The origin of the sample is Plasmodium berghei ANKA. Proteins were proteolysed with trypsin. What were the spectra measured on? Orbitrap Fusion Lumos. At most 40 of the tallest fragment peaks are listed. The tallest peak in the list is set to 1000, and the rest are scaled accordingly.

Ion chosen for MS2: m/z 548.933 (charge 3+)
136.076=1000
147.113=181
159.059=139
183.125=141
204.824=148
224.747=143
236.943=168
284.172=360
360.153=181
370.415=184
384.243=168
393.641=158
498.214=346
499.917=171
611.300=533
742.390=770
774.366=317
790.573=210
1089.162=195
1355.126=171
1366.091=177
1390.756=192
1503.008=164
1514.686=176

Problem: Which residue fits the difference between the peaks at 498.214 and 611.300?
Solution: The gap is 113.086, which matches leucine or isoleucine (L/I), residue mass 113.084.

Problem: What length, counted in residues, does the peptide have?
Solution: Peptide length = 13 residues.

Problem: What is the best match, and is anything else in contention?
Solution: VHNM[Oxidation]IYEPFDVHK
Estimated probability: 98%
Lower-ranked matches: -

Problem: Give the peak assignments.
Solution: 136.076: immonium Y | 147.113: y1 | 284.172: y2 | 498.214: b4 | 611.300: b5 | 742.390: y6 | 774.366: b6